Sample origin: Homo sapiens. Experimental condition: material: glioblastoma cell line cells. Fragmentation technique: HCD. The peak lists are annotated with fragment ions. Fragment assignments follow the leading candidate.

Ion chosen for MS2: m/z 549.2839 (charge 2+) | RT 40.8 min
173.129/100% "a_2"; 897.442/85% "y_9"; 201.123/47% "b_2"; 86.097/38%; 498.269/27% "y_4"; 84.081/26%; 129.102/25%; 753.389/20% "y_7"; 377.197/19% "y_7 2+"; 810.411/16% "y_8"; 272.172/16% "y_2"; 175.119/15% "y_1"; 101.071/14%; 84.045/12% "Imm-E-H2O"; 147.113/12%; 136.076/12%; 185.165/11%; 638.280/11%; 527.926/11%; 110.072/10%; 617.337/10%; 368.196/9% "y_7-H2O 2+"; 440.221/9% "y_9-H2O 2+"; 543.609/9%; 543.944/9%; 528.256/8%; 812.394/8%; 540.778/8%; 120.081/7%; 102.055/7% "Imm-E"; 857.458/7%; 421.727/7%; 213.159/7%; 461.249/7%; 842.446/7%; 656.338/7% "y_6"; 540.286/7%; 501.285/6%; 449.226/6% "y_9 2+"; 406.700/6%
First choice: TVSGPGTPEPR
Certainty: near certain
Mods: none; Formula: C46H76N14O17; Monoisotopic mass: 1096.5513 Da; Source protein: Protein unc-45 homolog A (UNC45A, Q9H3U1); Protein positions: 2-12; Taxon: Homo sapiens; Order not shown by the fragments: T1-V2, G6-T7, P8-E9